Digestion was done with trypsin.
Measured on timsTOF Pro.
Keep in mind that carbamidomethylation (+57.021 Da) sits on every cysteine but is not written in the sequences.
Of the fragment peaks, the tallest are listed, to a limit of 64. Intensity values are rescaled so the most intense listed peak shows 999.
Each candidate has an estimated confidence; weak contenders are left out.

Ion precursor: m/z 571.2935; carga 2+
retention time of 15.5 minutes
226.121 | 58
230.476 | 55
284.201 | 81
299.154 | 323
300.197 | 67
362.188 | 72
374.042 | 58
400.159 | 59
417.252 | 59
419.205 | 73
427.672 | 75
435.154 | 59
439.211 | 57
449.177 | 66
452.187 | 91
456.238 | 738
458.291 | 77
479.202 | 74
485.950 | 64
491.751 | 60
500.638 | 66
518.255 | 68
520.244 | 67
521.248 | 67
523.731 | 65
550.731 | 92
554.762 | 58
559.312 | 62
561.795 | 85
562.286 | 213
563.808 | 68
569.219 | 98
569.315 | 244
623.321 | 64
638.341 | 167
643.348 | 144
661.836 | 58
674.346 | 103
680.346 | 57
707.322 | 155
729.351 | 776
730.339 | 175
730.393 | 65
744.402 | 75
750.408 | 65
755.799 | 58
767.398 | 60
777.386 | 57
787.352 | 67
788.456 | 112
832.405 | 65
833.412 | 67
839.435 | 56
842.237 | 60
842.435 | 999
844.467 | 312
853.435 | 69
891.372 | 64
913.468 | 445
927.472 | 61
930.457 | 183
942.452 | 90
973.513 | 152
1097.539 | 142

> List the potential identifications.
DLALCIHGSR (confident, 99%)

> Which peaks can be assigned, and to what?
y4 at 456.238, y5 at 569.315, y6 at 729.351, y7 at 842.435, y8 at 913.468, y4-NH3 at 439.211, p-H2O^2+ at 562.286

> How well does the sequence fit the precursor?
Compared with the calculated m/z (571.2928), the error amounts to +1.3 ppm.

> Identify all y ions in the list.
y4, y5, y6, y7 and y8.

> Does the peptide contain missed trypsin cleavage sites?
No, none.

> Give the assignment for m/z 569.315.
The m/z 569.315 peak is y5, meaning the last 5 residues (IHGSR), charge 1+.